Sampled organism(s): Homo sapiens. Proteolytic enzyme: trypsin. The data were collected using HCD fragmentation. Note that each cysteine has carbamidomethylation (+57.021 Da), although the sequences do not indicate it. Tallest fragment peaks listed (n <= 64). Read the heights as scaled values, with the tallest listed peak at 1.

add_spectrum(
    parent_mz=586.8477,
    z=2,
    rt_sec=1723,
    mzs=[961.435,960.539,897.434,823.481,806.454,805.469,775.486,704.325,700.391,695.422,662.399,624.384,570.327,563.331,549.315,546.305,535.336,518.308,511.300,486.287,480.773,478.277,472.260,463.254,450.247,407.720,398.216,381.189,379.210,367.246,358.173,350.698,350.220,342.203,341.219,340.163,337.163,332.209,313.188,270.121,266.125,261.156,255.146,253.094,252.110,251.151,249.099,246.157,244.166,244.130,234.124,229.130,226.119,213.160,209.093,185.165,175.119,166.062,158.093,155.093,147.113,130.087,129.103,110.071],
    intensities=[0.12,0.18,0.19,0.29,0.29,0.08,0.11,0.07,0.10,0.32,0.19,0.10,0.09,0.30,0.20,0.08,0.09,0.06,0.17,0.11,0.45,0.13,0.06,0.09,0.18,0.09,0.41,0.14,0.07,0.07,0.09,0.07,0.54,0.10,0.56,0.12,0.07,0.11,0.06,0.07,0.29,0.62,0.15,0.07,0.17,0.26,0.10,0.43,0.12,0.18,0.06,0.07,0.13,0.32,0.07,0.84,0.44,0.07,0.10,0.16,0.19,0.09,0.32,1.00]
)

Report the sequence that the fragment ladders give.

Precursor m/z = 586.8477, charge = 2+, neutral mass = 1171.681 Da.

y ladder, starting at 19.018 for water plus a proton, read from the C-terminus:
y1 147.113: +128.095 = K
y2 261.156: +114.043 = N
y3 398.216: +137.060 = H
y4 511.300: +113.084 = L/I
y5 624.384: +113.084 = L/I
y6 695.422: +71.038 = A
y7 823.481: +128.059 = Q
y8 960.539: +137.058 = H
Remaining mass between the last y ion and MH+: 212.15 = perhaps L/I + V (order unknown)

b series read N-terminus first; origin at a proton (1.007):
b2 213.160: +212.153 = perhaps L/I + V (order unknown)
b3 350.220: +137.060 = H
b4 478.277: +128.057 = Q
b5 549.315: +71.038 = A
b6 662.399: +113.084 = L/I
b7 775.486: +113.087 = L/I
From the final b ion to the full peptide (MH+, water subtracted): 379.19 = a gap (residues unknown)

Putting the steps together: <gap 212.153>HQALLHNK. This is not a full sequence. L is written for L/I.

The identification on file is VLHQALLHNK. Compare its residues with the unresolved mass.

Gap 212.153 -> VL (212.152)
Whole peptide: calculated 1171.683 Da, measured 1171.681.

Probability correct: 0.99
Fragment assignments:
y1 +K	147.113
y2 +N	261.156
y3 +H	398.216
y4 +L	511.300
y5 +L	624.384
y6 +A	695.422
y7 +Q	823.481
y8 +H	960.539
y8++	480.773
b2 +VL	213.160
b3 +H	350.220
b4 +Q	478.277
b5 +A	549.315
b6 +L	662.399
b7 +L	775.486
y1-H2O	129.103
y1-NH3	130.087
y2-NH3	244.130
y3-NH3	381.189
y7-NH3	806.454
y8-NH3++	472.260
b3-H2O	332.209
a2	185.165
LH internal	251.151
HN internal	252.110
HQ internal	266.125
QAL internal	313.188
HQA internal	337.163
LHQ internal	379.210
LHQA internal	450.247
Imm-H	110.071